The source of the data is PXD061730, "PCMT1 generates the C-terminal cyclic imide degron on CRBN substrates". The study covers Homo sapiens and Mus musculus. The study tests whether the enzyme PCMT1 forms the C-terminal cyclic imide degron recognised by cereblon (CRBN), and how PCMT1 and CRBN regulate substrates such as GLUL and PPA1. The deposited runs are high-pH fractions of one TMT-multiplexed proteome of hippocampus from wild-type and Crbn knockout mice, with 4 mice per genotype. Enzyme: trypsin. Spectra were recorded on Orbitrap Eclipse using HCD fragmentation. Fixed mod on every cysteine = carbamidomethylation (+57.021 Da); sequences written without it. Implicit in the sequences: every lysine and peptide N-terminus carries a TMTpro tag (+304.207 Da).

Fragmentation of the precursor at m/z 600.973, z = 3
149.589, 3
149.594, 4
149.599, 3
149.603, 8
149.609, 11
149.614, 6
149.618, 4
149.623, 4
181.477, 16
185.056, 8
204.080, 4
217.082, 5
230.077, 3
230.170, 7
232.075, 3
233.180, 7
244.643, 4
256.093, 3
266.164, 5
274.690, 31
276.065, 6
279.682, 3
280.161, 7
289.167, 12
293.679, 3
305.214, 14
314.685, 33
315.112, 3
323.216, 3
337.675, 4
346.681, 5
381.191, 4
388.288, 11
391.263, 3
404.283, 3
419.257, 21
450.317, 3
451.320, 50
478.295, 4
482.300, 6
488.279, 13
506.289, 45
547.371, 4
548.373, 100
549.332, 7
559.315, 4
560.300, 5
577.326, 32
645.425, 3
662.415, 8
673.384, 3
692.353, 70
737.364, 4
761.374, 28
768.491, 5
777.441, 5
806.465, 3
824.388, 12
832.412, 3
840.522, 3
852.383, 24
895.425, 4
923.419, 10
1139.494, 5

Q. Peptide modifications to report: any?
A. The answer is no.

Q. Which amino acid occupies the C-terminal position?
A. K (lysine).

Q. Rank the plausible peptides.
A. NSADCATDNPK
P(correct): 99%

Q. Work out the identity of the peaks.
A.
y1	451.32
y2	548.37
y2^2	274.69
y3	662.42
y4	777.44
b1	419.26
b2	506.29
b3	577.33
b4	692.35
b5	852.38
b6	923.42
b8	1139.49
b2-18	488.28
b3-18	559.32
b3-17	560.30
a1	391.26
a2	478.30
a3	549.33
a5	824.39
a6	895.43
CA-28 internal	204.08
TD internal	217.08
DN internal	230.08
CA internal	232.08
DC internal	276.07
whole tag	305.21

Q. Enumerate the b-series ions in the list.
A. b1, b2, b3, b4, b5, b6 and b8.

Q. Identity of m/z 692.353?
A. The signal at m/z 692.353 corresponds to b4, namely the first 4 residues (NSAD), charge 1+.

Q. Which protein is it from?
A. Transcriptional regulator ATRX (Atrx, Q61687, Mus musculus), residues 690 to 700.

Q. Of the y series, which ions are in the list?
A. y1, y2, y3 and y4.